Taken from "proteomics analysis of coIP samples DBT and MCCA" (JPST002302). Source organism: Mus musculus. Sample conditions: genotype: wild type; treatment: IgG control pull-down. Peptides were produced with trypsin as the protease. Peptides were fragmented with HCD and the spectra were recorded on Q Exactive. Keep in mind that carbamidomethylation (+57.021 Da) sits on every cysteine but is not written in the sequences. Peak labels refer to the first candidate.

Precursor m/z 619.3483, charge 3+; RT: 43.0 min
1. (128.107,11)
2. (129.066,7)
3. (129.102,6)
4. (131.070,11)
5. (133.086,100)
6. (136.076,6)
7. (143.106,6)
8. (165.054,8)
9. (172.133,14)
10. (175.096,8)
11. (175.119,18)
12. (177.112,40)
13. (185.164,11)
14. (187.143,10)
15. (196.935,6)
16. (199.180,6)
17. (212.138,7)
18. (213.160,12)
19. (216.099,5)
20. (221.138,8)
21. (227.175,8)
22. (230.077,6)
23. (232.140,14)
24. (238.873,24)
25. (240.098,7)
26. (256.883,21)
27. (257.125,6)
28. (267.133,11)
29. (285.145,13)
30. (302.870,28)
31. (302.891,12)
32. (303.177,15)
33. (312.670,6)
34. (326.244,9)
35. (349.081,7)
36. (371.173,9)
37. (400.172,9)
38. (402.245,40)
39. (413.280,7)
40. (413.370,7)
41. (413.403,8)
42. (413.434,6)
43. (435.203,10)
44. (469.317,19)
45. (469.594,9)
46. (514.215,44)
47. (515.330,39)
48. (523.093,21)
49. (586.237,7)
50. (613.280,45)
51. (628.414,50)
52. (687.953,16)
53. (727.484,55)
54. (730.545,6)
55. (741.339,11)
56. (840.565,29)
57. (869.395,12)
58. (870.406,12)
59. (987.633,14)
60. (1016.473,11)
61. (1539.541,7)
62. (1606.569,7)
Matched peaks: 175.119 y1 | 232.140 y2 | 303.177 y3 | 402.245 y4 | 515.330 y5 | 628.414 y6 | 727.484 y7 | 840.565 y8 | 987.633 y9 | 285.145 b2 | 400.172 b3 | 514.215 b4 | 613.280 b5 | 741.339 b6 | 869.395 b7 | 1016.473 b8 | 267.133 b2-H2O | 128.107 a1 | 129.066 int. AG | 185.164 int. LV-CO | 199.180 int. LL-CO | 213.160 int. LV | 227.175 int. LL | 230.077 int. DN | 257.125 int. QQ | 326.244 int. LVL | 870.406 b7 M+1
Shortlist: {"(+42.01)-IEDNVQQFLVLLVAGR": "probable"}
Modified residues: acetylation on the N-terminus
Calculated monoisotopic mass: 1855.0203 Da
Precursor mass error: +1.5 ppm
Bond coverage: 14 of 15
Taxon: Mus musculus
Measured neutral mass: 1855.023 Da